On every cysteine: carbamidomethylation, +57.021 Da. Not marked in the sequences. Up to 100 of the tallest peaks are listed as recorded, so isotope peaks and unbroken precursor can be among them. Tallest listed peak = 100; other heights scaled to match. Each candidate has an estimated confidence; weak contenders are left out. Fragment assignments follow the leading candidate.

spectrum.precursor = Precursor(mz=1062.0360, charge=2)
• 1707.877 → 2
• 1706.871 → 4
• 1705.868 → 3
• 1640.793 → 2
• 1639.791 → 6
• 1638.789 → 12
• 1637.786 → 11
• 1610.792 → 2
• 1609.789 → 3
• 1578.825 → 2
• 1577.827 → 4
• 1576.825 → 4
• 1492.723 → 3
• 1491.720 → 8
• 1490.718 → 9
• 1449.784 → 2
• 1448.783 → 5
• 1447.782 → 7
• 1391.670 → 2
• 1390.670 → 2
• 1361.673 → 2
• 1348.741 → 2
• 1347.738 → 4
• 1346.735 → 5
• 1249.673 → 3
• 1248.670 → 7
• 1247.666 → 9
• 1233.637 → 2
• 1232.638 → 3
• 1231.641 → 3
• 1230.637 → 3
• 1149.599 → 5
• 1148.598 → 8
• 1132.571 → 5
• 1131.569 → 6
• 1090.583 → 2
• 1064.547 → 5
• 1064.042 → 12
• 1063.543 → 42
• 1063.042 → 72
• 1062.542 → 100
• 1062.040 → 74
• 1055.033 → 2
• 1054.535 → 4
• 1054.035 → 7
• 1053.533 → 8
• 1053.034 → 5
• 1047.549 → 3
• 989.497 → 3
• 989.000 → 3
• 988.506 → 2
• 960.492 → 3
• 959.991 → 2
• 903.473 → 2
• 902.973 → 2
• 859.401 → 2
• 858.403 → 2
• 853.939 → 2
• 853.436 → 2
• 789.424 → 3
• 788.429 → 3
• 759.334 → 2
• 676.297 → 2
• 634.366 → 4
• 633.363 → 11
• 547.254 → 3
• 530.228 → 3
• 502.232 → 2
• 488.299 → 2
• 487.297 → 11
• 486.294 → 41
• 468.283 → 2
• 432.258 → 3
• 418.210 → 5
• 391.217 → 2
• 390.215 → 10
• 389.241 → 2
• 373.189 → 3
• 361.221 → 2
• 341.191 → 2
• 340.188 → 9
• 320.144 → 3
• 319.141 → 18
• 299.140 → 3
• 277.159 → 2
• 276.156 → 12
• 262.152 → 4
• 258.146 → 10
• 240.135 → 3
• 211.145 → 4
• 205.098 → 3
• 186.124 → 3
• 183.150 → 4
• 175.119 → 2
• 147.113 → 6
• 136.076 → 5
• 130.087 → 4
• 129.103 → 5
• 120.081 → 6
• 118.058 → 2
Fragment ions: precursor++ isotope at 1062.542, precursor++ at 1062.040, precursor++ 2nd isotope at 1063.042, precursor++ 3rd isotope at 1063.543, y4 at 486.294, b3 at 319.141, b14 isotope at 1638.789, y2 at 276.156, y4 isotope at 487.297, y5 at 633.363, b14 at 1637.786, y2-H2O at 258.146, a4 at 390.215, internal PLE at 340.188, y10 at 1247.666, b13 at 1490.718, y9 at 1148.598, b13 isotope at 1491.720, precursor-NH3++ at 1053.533, precursor-NH3++ isotope at 1054.035, y10 isotope at 1248.670, y12 at 1447.782, imm. F at 120.081, b14 2nd isotope at 1639.791, y1 at 147.113, y9-NH3 at 1131.569, y12 isotope at 1448.783, b4 at 418.210, y1-H2O at 129.103, y9 isotope at 1149.599, precursor-H2O++ at 1053.034, y9-NH3 isotope at 1132.571, y11 at 1346.735, precursor-NH3++ 2nd isotope at 1054.535, y13 isotope at 1577.827, y13 at 1576.825, internal PL at 211.145, y14 isotope at 1706.871, internal PL-CO at 183.150, y1-NH3 at 130.087, y11 isotope at 1347.738, y5 isotope at 634.366, b13 2nd isotope at 1492.723, y10 2nd isotope at 1249.673, y10-NH3 at 1230.637, b3 isotope at 320.144, y8 at 1047.549, y17++ 2nd isotope at 989.497, y14 at 1705.868, b5 at 547.254, y17++ isotope at 989.000, y10-NH3 isotope at 1231.641, b2 at 205.098, y10-NH3 2nd isotope at 1232.638, a14 at 1609.789, y16++ isotope at 960.492, b5-NH3 at 530.228, y14++ isotope at 853.939, y4 2nd isotope at 488.299, b8-H2O at 858.403, y4-H2O at 468.283, y16++ at 959.991, y12 2nd isotope at 1449.784, b12 at 1361.673, b6 at 676.297, y17++ at 988.506, y14++ at 853.436, b8-H2O isotope at 859.401, y15++ at 902.973, y3 at 389.241, y2 isotope at 277.159, y14 2nd isotope at 1707.877, y10-NH3 3rd isotope at 1233.637, precursor-NH3++ 3rd isotope at 1055.033, y13 2nd isotope at 1578.825, internal PLE isotope at 341.191, b14 3rd isotope at 1640.793, a4 isotope at 391.217, b7-H2O at 759.334, y15++ isotope at 903.473, y11 2nd isotope at 1348.741, a14 isotope at 1610.792
ID: FGNVEETVVTREEFPLEK
Reliability: confident
Modified residues: none
Monoisotopic mass: 2122.0582 Da
Mass error: -0.4 ppm
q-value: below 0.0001

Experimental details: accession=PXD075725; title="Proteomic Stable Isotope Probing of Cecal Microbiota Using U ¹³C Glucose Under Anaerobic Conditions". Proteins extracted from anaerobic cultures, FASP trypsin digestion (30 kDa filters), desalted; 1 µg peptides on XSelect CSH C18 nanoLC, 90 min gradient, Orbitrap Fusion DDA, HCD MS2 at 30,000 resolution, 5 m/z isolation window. Proteins were proteolysed with trypsin. Spectra from Orbitrap Fusion Lumos, fragmentation method HCD.